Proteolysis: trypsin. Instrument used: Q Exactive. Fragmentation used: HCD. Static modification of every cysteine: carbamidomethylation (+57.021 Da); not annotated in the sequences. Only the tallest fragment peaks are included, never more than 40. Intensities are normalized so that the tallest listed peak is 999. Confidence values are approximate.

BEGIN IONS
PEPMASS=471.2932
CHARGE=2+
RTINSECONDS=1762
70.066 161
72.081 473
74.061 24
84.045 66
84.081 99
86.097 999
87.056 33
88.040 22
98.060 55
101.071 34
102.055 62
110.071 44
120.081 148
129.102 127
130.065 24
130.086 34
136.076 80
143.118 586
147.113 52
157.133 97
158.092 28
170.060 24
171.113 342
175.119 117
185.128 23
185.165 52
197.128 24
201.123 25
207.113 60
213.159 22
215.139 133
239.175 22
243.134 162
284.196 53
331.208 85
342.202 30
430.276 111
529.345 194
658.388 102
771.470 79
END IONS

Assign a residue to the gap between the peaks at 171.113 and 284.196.
A difference of 113.083 is observed; it matches leucine or isoleucine (L/I), residue mass 113.084.

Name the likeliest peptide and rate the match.
AVLEVVGVR
Estimated confidence: 99%

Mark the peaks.
175.119 y1+; 331.208 y3+; 430.276 y4+; 529.345 y5+; 658.388 y6+; 771.470 y7+; 171.113 b2+; 284.196 b3+; 158.092 y1-NH3+; 143.118 a2+; 185.165 internal-VL-CO; 213.159 internal-VL; 215.139 internal-LE-CO; 243.134 internal-LE; 342.202 internal-VLE; 72.081 Imm-V; 84.045 Imm-E-H2O; 86.097 Imm-L/I; 102.055 Imm-E

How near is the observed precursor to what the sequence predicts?
The error is +1.4 ppm relative to the theoretical m/z of 471.2926.

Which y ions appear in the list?
y1, y3, y4, y5, y6 and y7.

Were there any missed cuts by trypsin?
It has none.

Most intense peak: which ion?
mz=86.097; ion=Imm-L/I; description=the immonium ion of leucine or isoleucine